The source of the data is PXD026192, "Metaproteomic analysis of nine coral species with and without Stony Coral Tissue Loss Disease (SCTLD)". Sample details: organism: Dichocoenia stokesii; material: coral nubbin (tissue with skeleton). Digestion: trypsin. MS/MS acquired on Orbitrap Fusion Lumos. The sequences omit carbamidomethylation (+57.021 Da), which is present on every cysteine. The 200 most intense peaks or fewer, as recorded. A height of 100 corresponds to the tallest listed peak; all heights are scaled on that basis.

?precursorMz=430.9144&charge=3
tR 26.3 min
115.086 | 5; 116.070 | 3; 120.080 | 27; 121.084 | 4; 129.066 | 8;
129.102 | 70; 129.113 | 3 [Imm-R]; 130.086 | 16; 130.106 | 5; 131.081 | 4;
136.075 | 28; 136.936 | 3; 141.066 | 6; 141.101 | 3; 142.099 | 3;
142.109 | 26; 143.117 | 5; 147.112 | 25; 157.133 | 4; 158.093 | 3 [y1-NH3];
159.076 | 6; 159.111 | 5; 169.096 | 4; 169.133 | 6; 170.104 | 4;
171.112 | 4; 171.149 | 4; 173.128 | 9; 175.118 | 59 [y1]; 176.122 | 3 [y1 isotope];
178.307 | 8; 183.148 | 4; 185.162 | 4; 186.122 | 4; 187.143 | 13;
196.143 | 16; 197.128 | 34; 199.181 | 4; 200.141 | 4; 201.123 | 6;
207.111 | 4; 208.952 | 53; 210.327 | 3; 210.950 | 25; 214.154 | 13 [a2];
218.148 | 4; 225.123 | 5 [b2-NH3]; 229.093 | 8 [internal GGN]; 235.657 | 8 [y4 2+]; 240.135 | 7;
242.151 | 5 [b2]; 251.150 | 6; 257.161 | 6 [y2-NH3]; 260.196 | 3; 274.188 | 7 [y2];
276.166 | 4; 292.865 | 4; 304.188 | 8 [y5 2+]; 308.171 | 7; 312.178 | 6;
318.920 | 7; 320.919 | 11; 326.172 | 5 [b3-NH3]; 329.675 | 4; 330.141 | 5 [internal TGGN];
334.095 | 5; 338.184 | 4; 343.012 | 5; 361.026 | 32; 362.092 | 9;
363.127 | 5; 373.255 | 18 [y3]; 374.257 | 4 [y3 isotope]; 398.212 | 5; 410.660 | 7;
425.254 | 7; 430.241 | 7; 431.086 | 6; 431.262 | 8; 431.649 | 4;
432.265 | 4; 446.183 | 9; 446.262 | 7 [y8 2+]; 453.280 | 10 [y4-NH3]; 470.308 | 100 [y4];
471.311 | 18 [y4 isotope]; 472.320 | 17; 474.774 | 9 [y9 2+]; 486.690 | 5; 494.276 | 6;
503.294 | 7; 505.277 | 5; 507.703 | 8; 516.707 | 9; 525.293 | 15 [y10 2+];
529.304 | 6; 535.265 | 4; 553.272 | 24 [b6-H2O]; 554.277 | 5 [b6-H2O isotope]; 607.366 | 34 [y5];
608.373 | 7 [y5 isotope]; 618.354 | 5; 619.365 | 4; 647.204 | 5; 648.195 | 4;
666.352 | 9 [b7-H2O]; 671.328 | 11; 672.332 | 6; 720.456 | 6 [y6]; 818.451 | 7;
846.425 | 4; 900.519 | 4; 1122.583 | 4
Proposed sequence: QLTGGNIHPVVR, probability 99%
Modifications: none
Elemental formula: C56H95N19O16
Precursor mass error: +0.7 ppm
Matched intensity: 35%
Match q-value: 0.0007